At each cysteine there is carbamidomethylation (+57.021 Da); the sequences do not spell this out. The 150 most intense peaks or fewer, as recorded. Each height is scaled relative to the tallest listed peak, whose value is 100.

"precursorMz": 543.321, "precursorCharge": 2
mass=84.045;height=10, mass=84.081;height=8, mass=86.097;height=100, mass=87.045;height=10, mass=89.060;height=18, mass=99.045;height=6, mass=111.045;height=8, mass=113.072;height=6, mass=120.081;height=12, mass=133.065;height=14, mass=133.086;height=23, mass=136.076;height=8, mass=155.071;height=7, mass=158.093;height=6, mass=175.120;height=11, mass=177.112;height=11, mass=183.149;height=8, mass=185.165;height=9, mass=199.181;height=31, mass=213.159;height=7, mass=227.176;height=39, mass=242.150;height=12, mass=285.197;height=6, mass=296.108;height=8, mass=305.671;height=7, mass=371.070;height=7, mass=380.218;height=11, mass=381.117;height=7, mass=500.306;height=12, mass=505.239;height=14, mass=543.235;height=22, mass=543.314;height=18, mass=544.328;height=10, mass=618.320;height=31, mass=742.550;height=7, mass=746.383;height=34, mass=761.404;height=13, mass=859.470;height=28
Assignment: LLIQLSNER (99%)
Monoisotopic mass: 1084.6241 Da | Taxon: Saccharomyces cerevisiae | Neutral mass: 1084.627 Da
Peak labels: 84.045 imm. E-H2O, 86.097 imm. L/I, 158.093 y1-NH3, 175.120 y1, 199.181 a2, 227.176 b2, 242.150 int IQ, 505.239 y4, 618.320 y5, 746.383 y6, 859.470 y7

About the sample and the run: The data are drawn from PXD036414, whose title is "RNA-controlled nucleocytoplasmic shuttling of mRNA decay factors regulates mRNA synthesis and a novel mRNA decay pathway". Material from Saccharomyces cerevisiae was analysed. Sample conditions: treatment: anti-FLAG pull-down (bait Xrn1-FLAG); extract: SDS-PAGE in-gel tryptic digest. Proteins were digested with trypsin. Spectra were recorded on Q Exactive using HCD fragmentation.